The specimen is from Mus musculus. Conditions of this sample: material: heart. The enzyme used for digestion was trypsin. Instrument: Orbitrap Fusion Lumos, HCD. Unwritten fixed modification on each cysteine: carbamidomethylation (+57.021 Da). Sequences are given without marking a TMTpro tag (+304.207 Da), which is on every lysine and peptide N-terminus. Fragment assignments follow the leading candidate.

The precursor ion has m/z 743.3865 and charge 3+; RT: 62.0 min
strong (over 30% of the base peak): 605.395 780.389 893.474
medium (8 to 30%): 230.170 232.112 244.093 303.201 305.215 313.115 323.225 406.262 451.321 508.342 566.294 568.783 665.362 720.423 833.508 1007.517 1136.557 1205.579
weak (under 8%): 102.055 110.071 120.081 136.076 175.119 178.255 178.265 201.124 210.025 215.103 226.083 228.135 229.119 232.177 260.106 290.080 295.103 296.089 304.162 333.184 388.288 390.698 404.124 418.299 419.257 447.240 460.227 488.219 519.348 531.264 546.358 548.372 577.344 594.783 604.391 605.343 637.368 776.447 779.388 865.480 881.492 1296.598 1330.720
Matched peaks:
451.321  y(1)+ +K
508.342  y(2)+ +G
605.395  y(3)+ +P
303.201  y(3)++
720.423  y(4)+ +D
833.508  y(5)+ +L
406.262  b(1)+ +T
566.294  b(2)+ +C
665.362  b(3)+ +V
780.389  b(4)+ +D
893.474  b(5)+ +I
1007.517  b(6)+ +N
1136.557  b(7)+ +E
1296.598  b(8)+ +C
637.368  a(3)+
865.480  a(5)+
201.124  int DI-CO
215.103  int VD
226.083  int NE-H2O
228.135  int IN
229.119  int DI
232.112  int CV-CO
244.093  int NE
260.106  int CV
290.080  int EC
404.124  int NEC
488.219  int CVDI
102.055  immonium E
305.215  whole tag
Top hit: TCVDINECVLDPGK
How sure: 90%
Elemental formula: C82[13C]14H160N20[15N]4O31S2; Calculated mass: 2227.1474 Da; Mass error: -4.4 ppm; Share of listed intensity explained: 72%; Backbone bonds with an ion: 13 of 13; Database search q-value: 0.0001; Protein: Fibrillin-1 (Fbn1, Q61554); Protein positions: 1972-1985; Stretches of unproven order: none